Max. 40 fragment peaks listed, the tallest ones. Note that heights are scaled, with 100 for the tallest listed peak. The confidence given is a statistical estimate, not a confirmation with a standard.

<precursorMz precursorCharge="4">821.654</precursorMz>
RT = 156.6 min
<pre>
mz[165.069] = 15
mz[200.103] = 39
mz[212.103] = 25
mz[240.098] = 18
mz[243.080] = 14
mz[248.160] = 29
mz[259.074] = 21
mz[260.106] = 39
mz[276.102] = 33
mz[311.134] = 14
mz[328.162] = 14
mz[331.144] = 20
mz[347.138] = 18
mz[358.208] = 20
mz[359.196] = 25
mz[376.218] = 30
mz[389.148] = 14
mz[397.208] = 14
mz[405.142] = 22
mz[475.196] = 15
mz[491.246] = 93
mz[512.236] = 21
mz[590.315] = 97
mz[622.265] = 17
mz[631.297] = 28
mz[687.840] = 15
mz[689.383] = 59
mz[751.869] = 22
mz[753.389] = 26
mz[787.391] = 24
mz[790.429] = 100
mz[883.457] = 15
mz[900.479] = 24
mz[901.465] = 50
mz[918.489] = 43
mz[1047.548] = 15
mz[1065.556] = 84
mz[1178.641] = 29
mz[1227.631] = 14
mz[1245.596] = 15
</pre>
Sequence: M(+15.99)QAQFKPLADDLQAQM(+15.99)EQLFQTVVDQTK
Estimated probability: 99%
Modified residues: oxidation on M1 and oxidation on M16
Formula: C142H227N37O48S2
Bond coverage: 17 of 27
Protein match: Type-4 ice-structuring protein LS-12 (AFP4, B5XDA4)
Residues: 112-139
Protein's organism: Salmo salar
Order taken from the database: M1-Q2, K6-D11, Q15-Q18, T27-K28
Interpreted peaks:
int. QA	200.103
b2-64	212.103
y2	248.160
b2-17	259.074
b2	276.102
int. QAQ	328.162
b3	347.138
y3-18	358.208
y3-17	359.196
y3	376.218
int. PLAD	397.208
int. QM(+15.99)E	405.142
b4	475.196
y4	491.246
int. PLADD	512.236
y5	590.315
b5	622.265
b11^2+	631.297
b12^2+	687.840
y6	689.383
b13^2+	751.869
b14^2+	787.391
y7	790.429
y8-18	900.479
y8-17	901.465
y8	918.489
y9-18	1047.548
y9	1065.556
y10	1178.641

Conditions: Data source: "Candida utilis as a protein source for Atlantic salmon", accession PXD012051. Sampled organism(s): Salmo salar. Sample details: material: blood plasma. Cleavage enzyme: trypsin. The instrument used was Q Exactive.